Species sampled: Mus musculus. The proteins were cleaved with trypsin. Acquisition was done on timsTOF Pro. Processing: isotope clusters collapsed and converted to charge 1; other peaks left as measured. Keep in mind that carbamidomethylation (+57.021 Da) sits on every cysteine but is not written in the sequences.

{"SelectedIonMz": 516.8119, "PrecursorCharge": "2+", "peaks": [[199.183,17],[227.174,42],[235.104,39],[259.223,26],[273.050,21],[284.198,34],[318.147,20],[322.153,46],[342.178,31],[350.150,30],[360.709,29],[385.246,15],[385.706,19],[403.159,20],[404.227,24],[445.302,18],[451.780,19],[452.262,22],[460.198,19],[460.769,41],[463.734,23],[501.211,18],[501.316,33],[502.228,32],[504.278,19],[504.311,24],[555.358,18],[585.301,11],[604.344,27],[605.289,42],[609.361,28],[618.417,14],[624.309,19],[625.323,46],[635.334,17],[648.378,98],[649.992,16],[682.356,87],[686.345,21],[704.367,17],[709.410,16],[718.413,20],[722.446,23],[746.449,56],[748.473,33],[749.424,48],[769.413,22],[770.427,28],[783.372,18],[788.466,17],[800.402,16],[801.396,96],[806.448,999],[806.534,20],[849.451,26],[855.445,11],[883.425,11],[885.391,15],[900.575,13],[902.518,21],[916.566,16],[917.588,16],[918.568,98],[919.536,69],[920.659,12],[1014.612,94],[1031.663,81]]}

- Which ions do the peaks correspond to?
  501.316	y4+
648.378	y5+
749.424	y6+
806.448	y7+
919.536	y8+
227.174	b2+
284.198	b3+
385.246	b4+
902.518	y8-NH3+
199.183	a2+

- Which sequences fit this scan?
  LIGTFNVIR (prob. 98%)

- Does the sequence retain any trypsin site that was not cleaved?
  No.

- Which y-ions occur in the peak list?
  y4, y5, y6, y7 and y8.